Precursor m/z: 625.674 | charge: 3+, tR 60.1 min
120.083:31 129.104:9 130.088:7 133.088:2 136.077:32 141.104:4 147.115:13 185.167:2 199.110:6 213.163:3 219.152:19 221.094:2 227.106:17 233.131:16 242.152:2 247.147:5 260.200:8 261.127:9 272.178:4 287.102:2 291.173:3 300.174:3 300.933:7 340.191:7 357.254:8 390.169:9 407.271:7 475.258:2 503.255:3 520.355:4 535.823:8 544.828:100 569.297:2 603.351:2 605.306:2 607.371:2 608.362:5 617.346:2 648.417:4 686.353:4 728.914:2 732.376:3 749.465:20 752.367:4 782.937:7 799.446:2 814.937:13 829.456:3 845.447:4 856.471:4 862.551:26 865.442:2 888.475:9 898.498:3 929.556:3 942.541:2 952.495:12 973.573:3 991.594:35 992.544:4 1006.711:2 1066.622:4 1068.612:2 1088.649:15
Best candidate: VFGDNLYHLLM(+15.99)QAPLK 99%
Theoretical neutral mass: 1873.9760 Da
Intensity explained: 32%
Measured neutral mass: 1874.000 Da
Residues the ladder does not order: G3-D4, N5-Y7, L9-A13
Assignments: 136.077 [immonium Y], 120.083 [immonium F], 219.152 [a2], 147.115 [y1], 814.937 [y14++], 129.104 [y1-H2O], 888.475 [y15++], 260.200 [y2], 357.254 [y3], 782.937 [y14-CH4SO++], 130.088 [y1-NH3], 247.147 [b2], 1066.622 [y9], 856.471 [y15-CH4SO++], 929.556 [y8], 728.914 [y12++], 287.102 [internal GDN], 799.446 [y7-NH3]
Probable co-eluting peptide: YPELTQLFLK/2 at m/z 626.36, with 261.127 [b2], 390.169 [b3], 407.271 [y3], 503.255 [b4], 520.355 [y4], 648.417 [y5], 749.465 [y6], 845.447 [b7], 862.551 [y7], 991.594 [y8], 1088.649 [y9]

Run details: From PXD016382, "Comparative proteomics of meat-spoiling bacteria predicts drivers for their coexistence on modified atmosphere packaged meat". Sample conditions: material: bacterial cells; medium: meat simulation medium; time: exponential growth phase. Digestion: trypsin. MS/MS on Q Exactive HF-X, fragmentation by HCD.